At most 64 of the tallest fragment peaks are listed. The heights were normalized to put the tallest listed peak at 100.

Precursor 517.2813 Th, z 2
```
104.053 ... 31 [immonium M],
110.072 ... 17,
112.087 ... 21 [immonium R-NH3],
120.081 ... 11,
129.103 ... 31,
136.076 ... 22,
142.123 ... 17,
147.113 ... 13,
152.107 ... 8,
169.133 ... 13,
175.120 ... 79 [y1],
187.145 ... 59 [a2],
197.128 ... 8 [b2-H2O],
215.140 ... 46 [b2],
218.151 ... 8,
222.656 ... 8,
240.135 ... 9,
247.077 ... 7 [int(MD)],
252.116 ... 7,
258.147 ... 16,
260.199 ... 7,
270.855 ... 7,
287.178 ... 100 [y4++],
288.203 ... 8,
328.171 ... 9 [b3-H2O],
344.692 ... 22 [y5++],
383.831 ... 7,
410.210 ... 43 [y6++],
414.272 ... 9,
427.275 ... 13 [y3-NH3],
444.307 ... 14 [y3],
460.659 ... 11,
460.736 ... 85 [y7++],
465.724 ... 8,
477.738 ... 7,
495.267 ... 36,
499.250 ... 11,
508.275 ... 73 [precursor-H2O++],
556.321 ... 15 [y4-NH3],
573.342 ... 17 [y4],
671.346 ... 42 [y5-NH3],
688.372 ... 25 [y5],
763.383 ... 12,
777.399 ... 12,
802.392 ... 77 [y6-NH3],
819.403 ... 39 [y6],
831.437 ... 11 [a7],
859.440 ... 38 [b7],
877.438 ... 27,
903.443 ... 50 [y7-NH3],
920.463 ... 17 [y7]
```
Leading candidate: LTMDEIRR [99%]
Elemental formula: C42H76N14O14S
Calculated monoisotopic mass: 1032.5386 Da
Intensity explained: 73%
Bond coverage: 6 of 7
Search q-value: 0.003
Protein: [FeFe] hydrogenase H-cluster radical SAM maturase HydG (C3Y92_05405, A0A4P6HZ97)
Neutral mass: 1032.548 Da

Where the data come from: Enzymatic digestion was performed using trypsin. Data were collected with HCD fragmentation on Orbitrap Exploris 480.